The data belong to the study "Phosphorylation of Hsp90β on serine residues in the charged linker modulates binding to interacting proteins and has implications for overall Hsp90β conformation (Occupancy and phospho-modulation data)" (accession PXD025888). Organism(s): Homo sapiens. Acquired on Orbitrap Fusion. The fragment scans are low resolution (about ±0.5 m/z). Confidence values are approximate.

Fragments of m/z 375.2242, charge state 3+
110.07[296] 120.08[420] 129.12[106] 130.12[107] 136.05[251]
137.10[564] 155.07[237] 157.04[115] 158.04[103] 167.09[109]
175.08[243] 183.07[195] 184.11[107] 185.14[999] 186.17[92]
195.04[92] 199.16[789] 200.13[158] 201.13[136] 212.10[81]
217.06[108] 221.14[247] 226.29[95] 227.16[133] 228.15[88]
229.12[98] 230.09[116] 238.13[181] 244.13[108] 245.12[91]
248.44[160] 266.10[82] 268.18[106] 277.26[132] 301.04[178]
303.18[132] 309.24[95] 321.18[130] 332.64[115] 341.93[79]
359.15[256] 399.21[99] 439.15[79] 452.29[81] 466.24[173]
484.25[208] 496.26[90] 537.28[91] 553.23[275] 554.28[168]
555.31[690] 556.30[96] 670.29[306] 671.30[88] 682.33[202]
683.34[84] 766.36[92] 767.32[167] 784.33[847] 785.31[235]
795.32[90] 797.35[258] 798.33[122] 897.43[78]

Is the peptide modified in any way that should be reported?
Yes, this peptide carries a heavy SILAC label on K8 and a heavy SILAC label on R9.

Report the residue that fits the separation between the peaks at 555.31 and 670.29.
With a residue mass of 115.03, aspartate (D) matches the gap of 114.98.

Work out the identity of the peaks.
185.14 [y1 +R(+10.01)]; 321.18 [y2 +K(+8.01)]; 484.25 [y3 +Y]; 555.31 [y4 +A]; 670.29 [y5 +D]; 784.33 [y6 +N]; 897.43 [y7 +I]; 227.16 [b2 +IL]; 167.09 [y1-18]; 303.18 [y2-18]; 466.24 [y3-18]; 199.16 [a2]; 136.05 [immonium Y]; 556.30 [y4 isotope]; 671.30 [y5 isotope]; 785.31 [y6 isotope]

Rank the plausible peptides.
ILINDAYK(+8.01)R(+10.01) (confident, 99%)

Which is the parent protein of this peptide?
Mitochondrial inner membrane m-AAA protease component AFG3L2 (AFG3L2, Q9Y4W6), residues 703 to 711.

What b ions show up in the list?
b2.